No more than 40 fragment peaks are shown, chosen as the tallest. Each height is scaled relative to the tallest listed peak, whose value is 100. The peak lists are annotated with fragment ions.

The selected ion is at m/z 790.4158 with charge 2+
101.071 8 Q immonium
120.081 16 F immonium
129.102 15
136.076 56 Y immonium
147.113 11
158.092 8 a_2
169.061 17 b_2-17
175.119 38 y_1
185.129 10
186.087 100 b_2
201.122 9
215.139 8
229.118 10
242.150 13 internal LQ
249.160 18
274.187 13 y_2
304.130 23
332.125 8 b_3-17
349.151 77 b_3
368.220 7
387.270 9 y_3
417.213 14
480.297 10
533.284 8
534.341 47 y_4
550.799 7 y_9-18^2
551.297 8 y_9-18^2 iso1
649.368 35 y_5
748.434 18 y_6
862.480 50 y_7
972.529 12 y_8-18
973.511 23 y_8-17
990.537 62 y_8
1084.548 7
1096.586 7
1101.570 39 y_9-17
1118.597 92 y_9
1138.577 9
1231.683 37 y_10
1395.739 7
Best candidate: ANYLQQNVDFLVR (prob. 99%)
PTMs: none
Formula: C71H110N20O21
Monoisotopic mass: 1578.8154 Da
Mass error: +1.0 ppm
Share of listed intensity explained: 82%
Cleavages seen: 11 of 12
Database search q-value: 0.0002
Protein: AsmA protein (VC_1039, Q9KT66)
Species: Vibrio cholerae
Precursor neutral mass: 1578.817 Da

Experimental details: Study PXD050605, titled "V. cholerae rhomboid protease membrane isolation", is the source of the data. Species of origin: Vibrio cholerae O1 biovar El Tor str. N16961. Experimental condition: strain: N16961; material: membrane fraction; fraction: gel band 10. Digest: trypsin. Spectra from Orbitrap Fusion Lumos.